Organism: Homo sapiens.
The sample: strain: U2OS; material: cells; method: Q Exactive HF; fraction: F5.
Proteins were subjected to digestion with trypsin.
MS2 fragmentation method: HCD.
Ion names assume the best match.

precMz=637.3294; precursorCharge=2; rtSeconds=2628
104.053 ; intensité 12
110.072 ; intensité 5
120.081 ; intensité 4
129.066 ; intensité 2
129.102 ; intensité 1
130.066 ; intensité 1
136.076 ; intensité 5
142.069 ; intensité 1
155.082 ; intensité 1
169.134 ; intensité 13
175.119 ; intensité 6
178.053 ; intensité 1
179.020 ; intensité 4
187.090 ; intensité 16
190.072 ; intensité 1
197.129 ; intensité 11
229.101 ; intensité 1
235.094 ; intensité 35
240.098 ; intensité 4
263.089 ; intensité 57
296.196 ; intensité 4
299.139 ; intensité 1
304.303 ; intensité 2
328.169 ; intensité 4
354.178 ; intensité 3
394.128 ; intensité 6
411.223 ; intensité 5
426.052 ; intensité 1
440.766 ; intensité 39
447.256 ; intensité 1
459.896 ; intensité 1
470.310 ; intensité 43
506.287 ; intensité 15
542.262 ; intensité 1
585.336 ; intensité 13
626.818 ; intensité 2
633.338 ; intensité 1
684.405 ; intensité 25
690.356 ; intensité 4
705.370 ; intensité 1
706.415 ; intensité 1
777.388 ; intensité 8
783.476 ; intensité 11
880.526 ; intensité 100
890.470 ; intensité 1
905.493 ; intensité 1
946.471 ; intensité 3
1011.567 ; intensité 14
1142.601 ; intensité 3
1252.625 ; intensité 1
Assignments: 175.12: y1 | 470.31: y4 | 585.34: y5 | 684.41: y6 | 783.48: y7 | 880.53: y8 | 440.77: y8(2+) | 1011.57: y9 | 506.29: y9(2+) | 1142.60: y10 | 263.09: b2 | 394.13: b3 | 235.09: a2 | 169.13: internal PV-CO | 197.13: internal PV | 229.10: internal MP | 296.20: internal PVV | 328.17: internal MPV | 411.22: internal PVVD | 104.05: Imm-M
Assignment: MMMPVVDPVVR
Chance of being right: 99%
PTMs: none
Precursor mass error: +3.9 ppm
Share of listed intensity explained: 84%
Backbone bonds with an ion: 8 of 10
Source protein: Histone deacetylase 9 (HDAC9, Q9UKV0)
Species: Homo sapiens
Measured neutral mass: 1272.644 Da
Residues the ladder does not order: P8-V10